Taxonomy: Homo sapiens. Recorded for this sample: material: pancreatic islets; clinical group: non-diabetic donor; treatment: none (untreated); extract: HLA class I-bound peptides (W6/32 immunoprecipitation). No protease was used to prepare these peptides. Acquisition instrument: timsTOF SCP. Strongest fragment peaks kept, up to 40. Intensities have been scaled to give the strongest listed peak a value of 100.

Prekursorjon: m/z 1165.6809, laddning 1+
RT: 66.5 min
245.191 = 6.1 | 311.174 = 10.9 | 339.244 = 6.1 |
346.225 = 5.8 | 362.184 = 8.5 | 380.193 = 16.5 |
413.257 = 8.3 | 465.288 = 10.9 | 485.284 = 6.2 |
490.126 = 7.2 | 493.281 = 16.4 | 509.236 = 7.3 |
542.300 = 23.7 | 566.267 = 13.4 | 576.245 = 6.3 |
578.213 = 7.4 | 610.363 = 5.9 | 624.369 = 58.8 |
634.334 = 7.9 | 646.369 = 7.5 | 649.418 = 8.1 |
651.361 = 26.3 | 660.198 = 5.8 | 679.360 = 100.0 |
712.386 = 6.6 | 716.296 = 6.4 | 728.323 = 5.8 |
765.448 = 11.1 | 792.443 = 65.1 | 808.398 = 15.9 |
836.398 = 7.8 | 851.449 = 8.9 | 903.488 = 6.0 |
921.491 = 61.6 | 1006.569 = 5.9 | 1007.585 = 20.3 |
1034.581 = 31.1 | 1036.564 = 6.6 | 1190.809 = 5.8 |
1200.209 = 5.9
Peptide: ILWEHLEIL
How sure: 99%
Modifications: none
Chemical formula: C57H88N12O14
Calculated monoisotopic mass: 1164.6543 Da
Precursor error: +16.6 ppm
Matched intensity: 70%
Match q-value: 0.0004
Precursor neutral mass: 1164.674 Da
Peak identities:
245.191 = 6.1 "y2" | 311.174 = 10.9 "unknown" | 339.244 = 6.1 "unknown" |
346.225 = 5.8 "unknown" | 362.184 = 8.5 "internal EHL-H2O" | 380.193 = 16.5 "internal EHL" |
413.257 = 8.3 "b3" | 465.288 = 10.9 "unknown" | 485.284 = 6.2 "unknown" |
490.126 = 7.2 "unknown" | 493.281 = 16.4 "internal HLEI" | 509.236 = 7.3 "internal EHLE" |
542.300 = 23.7 "b4" | 566.267 = 13.4 "internal LWEH" | 576.245 = 6.3 "unknown" |
578.213 = 7.4 "unknown" | 610.363 = 5.9 "unknown" | 624.369 = 58.8 "y5" |
634.334 = 7.9 "unknown" | 646.369 = 7.5 "unknown" | 649.418 = 8.1 "unknown" |
651.361 = 26.3 "a5" | 660.198 = 5.8 "unknown" | 679.360 = 100.0 "b5" |
712.386 = 6.6 "unknown" | 716.296 = 6.4 "unknown" | 728.323 = 5.8 "unknown" |
765.448 = 11.1 "unknown" | 792.443 = 65.1 "b6" | 808.398 = 15.9 "unknown" |
836.398 = 7.8 "unknown" | 851.449 = 8.9 "unknown" | 903.488 = 6.0 "b7-H2O" |
921.491 = 61.6 "b7" | 1006.569 = 5.9 "a8" | 1007.585 = 20.3 "unknown" |
1034.581 = 31.1 "b8" | 1036.564 = 6.6 "unknown" | 1190.809 = 5.8 "unknown" |
1200.209 = 5.9 "unknown"